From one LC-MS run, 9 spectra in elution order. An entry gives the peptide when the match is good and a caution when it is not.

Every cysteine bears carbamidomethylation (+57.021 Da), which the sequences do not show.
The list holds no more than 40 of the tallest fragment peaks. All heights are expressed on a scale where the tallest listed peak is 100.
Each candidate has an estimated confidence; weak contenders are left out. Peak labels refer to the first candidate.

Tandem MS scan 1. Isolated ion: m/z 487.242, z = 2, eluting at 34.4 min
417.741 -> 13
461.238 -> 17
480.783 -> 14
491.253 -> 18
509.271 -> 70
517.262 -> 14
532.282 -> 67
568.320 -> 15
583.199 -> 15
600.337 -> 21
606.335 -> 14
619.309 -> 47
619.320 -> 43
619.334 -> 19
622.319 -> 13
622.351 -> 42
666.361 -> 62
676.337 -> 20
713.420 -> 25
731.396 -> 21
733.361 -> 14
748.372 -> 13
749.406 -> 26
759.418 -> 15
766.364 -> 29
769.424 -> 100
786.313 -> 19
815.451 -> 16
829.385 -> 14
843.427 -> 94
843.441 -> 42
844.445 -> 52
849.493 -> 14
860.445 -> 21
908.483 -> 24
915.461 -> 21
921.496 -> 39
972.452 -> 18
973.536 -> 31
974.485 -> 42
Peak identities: 509.271 -> y4; 622.351 -> y5 +I; 769.424 -> y6 +F; 491.253 -> y4-H2O
Likeliest peptide: GM[Oxidation]FIFNTK, 0.90
Molecular formula: C45H68N10O12S; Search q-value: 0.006; Organism: Chryseobacterium nematophagum; Measured neutral mass: 972.469 Da

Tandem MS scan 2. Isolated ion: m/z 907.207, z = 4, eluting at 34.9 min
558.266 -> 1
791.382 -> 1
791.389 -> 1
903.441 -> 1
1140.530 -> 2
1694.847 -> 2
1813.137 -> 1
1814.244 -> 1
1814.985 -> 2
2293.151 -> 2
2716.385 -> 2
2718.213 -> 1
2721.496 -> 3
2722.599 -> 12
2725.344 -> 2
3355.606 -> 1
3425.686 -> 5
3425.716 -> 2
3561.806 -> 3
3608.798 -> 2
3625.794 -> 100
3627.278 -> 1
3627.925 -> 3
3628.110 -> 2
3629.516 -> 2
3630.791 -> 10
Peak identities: 558.266 -> y4; 1140.530 -> y9; 791.389 -> y14(2+); 1694.847 -> y15 +I; 2293.151 -> y20; 3425.686 -> y30; 3625.794 -> p
Likeliest peptide: SIAANM[Oxidation]KENETKINEELIGAQGKPQEIDGYYR, 0.60
Measured neutral mass: 3624.799 Da

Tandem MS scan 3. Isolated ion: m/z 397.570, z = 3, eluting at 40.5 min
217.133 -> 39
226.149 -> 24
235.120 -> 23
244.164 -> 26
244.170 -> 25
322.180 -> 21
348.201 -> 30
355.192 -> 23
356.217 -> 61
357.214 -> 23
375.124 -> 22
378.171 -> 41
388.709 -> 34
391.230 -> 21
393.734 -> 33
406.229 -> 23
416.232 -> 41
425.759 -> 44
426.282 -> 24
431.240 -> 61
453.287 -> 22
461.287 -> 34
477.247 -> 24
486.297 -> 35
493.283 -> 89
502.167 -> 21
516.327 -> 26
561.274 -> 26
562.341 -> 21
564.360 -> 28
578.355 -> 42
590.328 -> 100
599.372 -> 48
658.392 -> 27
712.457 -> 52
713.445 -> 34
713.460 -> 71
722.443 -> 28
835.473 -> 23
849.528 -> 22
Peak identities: 244.164 -> y2 +PK; 486.297 -> y4 +EL; 599.372 -> y5 +I; 712.457 -> y6 +I; 849.528 -> y7 +H; 217.133 -> a2
Likeliest peptide: MIPHIIELPK, 0.99
Molecular formula: C56H95N13O13S; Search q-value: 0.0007; Measured neutral mass: 1189.688 Da

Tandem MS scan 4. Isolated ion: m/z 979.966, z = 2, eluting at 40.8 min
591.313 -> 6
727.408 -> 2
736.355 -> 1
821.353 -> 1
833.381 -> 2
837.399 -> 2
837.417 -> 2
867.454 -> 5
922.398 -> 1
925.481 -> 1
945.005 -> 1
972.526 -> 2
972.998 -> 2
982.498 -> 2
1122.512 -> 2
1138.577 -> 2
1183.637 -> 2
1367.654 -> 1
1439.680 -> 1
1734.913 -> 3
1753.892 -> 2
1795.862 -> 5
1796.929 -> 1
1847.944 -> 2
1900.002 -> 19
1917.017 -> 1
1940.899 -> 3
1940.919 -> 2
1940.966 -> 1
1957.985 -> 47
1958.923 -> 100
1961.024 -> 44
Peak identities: 736.355 -> y6; 837.417 -> y7 +T; 1138.577 -> y10 +TSI; 1795.862 -> y16; 821.353 -> b7; 922.398 -> b8 +T; 1122.512 -> b10 +SI; 1958.923 -> p
Likeliest peptide: YPGTCEITSITNAQEFK, 0.90
Molecular formula: C85H131N21O30S; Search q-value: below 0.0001; Organism: Chryseobacterium nematophagum; Measured neutral mass: 1957.917 Da

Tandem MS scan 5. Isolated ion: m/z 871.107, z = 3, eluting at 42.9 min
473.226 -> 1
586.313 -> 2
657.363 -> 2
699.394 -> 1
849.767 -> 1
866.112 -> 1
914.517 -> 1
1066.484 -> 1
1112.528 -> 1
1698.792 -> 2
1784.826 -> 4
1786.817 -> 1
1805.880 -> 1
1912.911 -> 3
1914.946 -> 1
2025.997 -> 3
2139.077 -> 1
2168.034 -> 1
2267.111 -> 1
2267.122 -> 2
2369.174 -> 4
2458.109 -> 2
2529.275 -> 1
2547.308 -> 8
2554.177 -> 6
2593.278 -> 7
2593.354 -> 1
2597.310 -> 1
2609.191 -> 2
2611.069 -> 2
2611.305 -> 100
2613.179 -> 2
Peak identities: 657.363 -> y6; 1066.484 -> y9 +DFM[Oxidation]; 1784.826 -> y15; 1912.911 -> y16 +K; 2025.997 -> y17 +L; 2139.077 -> y18 +L; 2369.174 -> y20 +TE; 473.226 -> b4; 586.313 -> b5 +L; 699.394 -> b6 +L; 914.517 -> b8 +KS; 1112.528 -> b19(2+); 849.767 -> p-CH4SO(3+); 2611.305 -> p
Likeliest peptide: ELTELLKSPENYKDFM[Oxidation]PDGLQK, 0.90
Molecular formula: C116H183N27O39S; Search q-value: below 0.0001; Organism: Chryseobacterium nematophagum; Measured neutral mass: 2610.299 Da

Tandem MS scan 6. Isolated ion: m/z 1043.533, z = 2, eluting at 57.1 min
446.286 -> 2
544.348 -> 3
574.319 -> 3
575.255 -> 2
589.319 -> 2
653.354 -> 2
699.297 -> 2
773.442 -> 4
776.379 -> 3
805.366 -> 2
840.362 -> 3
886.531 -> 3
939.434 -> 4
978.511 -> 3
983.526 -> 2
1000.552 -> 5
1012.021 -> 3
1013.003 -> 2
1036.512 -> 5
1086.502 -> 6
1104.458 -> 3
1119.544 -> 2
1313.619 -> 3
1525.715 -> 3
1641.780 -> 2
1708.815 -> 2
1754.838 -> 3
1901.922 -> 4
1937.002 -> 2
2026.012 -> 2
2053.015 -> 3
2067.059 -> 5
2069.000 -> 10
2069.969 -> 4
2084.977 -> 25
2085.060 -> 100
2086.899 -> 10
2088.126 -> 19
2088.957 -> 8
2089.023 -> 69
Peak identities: 776.379 -> y7; 939.434 -> y8 +Y; 1086.502 -> y9 +F; 1313.619 -> y11 +NI; 1641.780 -> y14 +VDN; 1754.838 -> y15 +I; 1901.922 -> y16 +F; 544.348 -> b5; 1000.552 -> b9; 983.526 -> b9-NH3
Likeliest peptide: IAFIVDNNIFYQDLDTGK, 0.90
Molecular formula: C96H144N22O30; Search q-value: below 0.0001; Organism: Chryseobacterium nematophagum; Measured neutral mass: 2085.051 Da

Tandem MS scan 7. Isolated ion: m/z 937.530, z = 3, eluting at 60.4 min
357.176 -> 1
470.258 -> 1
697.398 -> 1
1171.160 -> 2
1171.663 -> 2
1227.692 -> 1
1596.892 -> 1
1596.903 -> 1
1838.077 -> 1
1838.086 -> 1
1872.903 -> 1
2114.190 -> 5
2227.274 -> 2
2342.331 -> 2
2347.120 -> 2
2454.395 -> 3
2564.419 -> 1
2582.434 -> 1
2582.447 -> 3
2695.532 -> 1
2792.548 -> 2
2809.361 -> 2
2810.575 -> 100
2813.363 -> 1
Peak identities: 1838.077 -> y17; 2114.190 -> y19 +FE; 2227.274 -> y20 +I; 1171.160 -> y21(2+) +N; 2454.395 -> y22 +I; 1227.692 -> y22(2+); 2582.447 -> y23 +Q; 2695.532 -> y24 +I; 357.176 -> b3 +DIQ; 470.258 -> b4 +I; 697.398 -> b6 +NI; 1596.892 -> b13; 2564.419 -> y23-H2O; 2810.575 -> p; 1171.663 -> y21(2+) iso1
Likeliest peptide: DIQINIFEIKRPELDAVLVADSIAK, 0.90
Molecular formula: C127H212N32O39; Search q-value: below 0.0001; Organism: Chryseobacterium nematophagum; Measured neutral mass: 2809.568 Da

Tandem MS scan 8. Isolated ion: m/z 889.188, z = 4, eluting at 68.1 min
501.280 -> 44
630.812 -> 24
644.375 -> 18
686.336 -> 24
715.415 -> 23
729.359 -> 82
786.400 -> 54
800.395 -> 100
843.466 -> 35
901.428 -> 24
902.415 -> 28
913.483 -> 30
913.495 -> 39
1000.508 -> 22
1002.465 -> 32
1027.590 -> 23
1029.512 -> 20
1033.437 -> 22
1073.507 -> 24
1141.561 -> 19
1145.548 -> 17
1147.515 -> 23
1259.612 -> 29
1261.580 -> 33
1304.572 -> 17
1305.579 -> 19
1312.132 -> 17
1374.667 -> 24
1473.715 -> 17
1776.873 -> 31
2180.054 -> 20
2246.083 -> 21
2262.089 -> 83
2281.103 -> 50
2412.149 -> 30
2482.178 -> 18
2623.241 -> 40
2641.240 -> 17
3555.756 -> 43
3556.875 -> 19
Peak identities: 729.359 -> y7; 800.395 -> y8 +A; 913.483 -> y9 +I; 1000.508 -> y10 +S; 1374.667 -> y14; 2180.054 -> b19; 2281.103 -> b20 +T; 2412.149 -> b21 +M; 2641.240 -> b24 +AAS; 2623.241 -> b24-H2O; 1312.132 -> b24-H2O(2+)
Likeliest peptide: TVLEDFKPDFIYVHGDTTTTMAASIAGFYSGAK, 0.60
Measured neutral mass: 3552.723 Da
Apparently also in the isolation window: LMTDNDIQLDYTDVLAQAEQLVR, 3+, precursor 888.78. Ions: 644.375 -> y5; 715.415 -> y6; 843.466 -> y7; 1027.590 -> y9

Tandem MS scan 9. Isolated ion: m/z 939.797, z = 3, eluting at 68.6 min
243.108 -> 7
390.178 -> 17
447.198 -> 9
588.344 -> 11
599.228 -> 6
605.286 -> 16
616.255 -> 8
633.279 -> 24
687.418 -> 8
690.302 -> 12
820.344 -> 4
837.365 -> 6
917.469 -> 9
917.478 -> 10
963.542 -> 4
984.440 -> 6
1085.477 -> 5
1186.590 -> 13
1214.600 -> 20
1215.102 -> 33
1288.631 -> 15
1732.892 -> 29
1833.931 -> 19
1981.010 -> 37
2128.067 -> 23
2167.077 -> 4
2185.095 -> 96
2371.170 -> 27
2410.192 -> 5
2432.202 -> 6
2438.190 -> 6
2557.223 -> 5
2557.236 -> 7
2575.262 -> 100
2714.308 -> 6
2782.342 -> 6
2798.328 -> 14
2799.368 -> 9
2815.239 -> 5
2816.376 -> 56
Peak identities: 588.344 -> y5; 687.418 -> y6 +V; 1732.892 -> y16; 1833.931 -> y17 +T; 917.469 -> y17(2+); 1981.010 -> y18 +F; 2128.067 -> y19 +F; 2185.095 -> y20 +G; 2371.170 -> y21 +W; 1214.600 -> y22(2+) +G; 2575.262 -> y23 +F; 243.108 -> b2 +NQ; 390.178 -> b3 +F; 447.198 -> b4 +G; 633.279 -> b5 +W; 690.302 -> b6 +G; 837.365 -> b7 +F; 984.440 -> b8 +F; 1085.477 -> b9 +T; 2167.077 -> y20-H2O; 2410.192 -> y22-H2O; 2557.236 -> y23-H2O; 616.255 -> b5-NH3; 820.344 -> b7-NH3; 605.286 -> a5; 1215.102 -> y22(2+) iso1
Likeliest peptide: NQFGWGFFTPSSALENAFEVGDIRK, 0.90
Molecular formula: C130H185N33O38; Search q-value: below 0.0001; Organism: Chryseobacterium nematophagum; Measured neutral mass: 2816.369 Da

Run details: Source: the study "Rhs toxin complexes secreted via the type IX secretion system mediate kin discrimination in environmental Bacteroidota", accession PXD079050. Taxonomy: Chryseobacterium nematophagum. Experimental condition: material: culture supernatant (secreted proteins); time: overnight culture; extract: TCA precipitation. Proteolysis: trypsin. The experiment used timsTOF HT as its mass spectrometer.